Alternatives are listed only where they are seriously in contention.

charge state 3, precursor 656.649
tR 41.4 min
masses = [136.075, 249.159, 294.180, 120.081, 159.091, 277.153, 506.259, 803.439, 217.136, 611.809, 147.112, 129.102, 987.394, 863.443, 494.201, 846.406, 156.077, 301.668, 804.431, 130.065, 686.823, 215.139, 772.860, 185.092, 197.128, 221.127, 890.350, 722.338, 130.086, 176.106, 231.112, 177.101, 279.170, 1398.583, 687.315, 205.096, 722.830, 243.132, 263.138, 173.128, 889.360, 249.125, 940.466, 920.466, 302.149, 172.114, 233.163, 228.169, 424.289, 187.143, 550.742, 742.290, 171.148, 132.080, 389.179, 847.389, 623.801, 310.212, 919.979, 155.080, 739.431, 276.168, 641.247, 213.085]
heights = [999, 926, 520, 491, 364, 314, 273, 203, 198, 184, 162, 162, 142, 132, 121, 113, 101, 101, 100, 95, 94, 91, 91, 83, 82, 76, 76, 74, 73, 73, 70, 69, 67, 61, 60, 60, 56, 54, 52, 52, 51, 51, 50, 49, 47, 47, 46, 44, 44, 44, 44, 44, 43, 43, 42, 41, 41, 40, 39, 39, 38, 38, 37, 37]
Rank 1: YLFTASC[Carbamidomethyl]GQHPSLPDFK
Match confidence: very high, 99%
Calculated mass: 1966.9247 Da
From protein: Mucin-2 (Fcgbpl1, E9PVG8)
Neutral mass: 1966.925 Da
Fragment ions: immonium F = 120.081 | y1-H2O = 129.102 | y1-NH3 = 130.086 | immonium Y = 136.075 | y1 = 147.112 | internal-PS = 185.092 | internal-PD = 213.085 | internal-FT-CO = 221.127 | internal-FT-H2O = 231.112 | internal-FT = 249.125 | a2 = 249.159 | y2-H2O = 276.168 | b2 = 277.153 | y2 = 294.180 | y4 = 506.259 | y12++ = 686.823 | y13++ = 722.338 | b13-H2O++ = 722.830 | y14++ = 772.860

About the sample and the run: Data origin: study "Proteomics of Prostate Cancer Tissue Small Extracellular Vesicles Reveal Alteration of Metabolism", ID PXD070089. The specimen is from Mus musculus. Conditions of this sample: material: prostate tissue small extracellular vesicles; extract: ultracentrifugation with iodixanol density cushion. Enzyme used for proteolysis: trypsin. Spectra were acquired by HCD fragmentation; the instrument was Q Exactive HF.